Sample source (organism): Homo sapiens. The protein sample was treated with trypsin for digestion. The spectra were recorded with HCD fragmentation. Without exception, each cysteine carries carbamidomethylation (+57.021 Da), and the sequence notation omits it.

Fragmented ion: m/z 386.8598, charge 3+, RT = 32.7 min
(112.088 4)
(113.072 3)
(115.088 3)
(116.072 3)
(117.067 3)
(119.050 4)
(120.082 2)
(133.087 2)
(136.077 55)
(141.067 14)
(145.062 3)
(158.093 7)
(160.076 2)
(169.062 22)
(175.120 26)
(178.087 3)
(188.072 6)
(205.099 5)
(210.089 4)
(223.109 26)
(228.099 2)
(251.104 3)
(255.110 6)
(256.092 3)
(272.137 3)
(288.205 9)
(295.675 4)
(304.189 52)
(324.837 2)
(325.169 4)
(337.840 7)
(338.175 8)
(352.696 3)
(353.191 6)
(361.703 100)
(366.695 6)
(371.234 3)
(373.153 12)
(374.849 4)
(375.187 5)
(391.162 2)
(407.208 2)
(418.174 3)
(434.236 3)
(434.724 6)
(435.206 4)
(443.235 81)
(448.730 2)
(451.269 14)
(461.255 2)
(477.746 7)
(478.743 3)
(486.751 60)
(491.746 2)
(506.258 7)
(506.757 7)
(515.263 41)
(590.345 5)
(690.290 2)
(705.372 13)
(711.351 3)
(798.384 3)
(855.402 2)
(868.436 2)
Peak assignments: 361.703 = y5^2 | 443.235 = y6^2 | 486.751 = y7^2 | 136.077 = imm(Y) | 304.189 = y4^2 | 515.263 = y8^2 | 175.120 = y1 | 223.109 = int SY-CO | 169.062 = b2-H2O | 451.269 = y3 | 705.372 = y5-NH3 | 288.205 = y2 | 506.757 = y8-H2O^2 13C | 506.258 = y8-H2O^2 | 477.746 = y7-H2O^2 | 158.093 = y1-NH3 | 434.724 = y6-NH3^2 | 353.191 = y5-NH3^2 | 590.345 = y4-NH3 | 112.088 = imm(R-NH3) | 295.675 = y4-NH3^2 | 251.104 = int SY | 256.092 = b3-H2O | 145.062 = int GS | 117.067 = int GS-CO | 272.137 = int DR | 352.696 = y5-H2O^2 | 868.436 = y6-NH3 | 324.837 = y7^3 | 690.290 = b6-H2O
Best hit: EGSYDRYLR
Confidence: 99%
Formula: C50H75N15O17
Bonds covered: 8 of 8
Protein: Nuclear receptor coactivator 5 (NCOA5, Q9HCD5)
Protein positions: 124-132
Protein's organism: Homo sapiens
Neutral mass: 1157.558 Da